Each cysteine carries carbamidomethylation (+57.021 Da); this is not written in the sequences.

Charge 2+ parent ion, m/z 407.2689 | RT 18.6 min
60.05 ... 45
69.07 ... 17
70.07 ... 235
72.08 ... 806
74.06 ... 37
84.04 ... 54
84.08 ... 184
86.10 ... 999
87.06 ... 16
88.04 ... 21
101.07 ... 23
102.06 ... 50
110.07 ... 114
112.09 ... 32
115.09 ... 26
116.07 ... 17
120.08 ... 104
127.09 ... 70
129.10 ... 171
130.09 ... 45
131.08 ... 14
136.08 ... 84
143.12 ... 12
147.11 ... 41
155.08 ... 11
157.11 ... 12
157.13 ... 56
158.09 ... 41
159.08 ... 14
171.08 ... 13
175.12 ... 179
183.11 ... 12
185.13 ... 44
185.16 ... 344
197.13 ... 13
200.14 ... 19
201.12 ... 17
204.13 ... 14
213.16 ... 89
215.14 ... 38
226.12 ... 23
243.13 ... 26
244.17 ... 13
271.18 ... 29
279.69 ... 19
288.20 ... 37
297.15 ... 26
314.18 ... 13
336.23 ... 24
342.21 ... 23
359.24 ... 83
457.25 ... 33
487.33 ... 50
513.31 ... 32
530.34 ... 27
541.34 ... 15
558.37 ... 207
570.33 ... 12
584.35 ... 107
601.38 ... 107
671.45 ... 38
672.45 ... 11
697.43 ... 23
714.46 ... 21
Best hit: no confident match
Observed mass: 812.523 Da

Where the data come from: Cleavage enzyme: trypsin. Tandem mass spectra were obtained by HCD.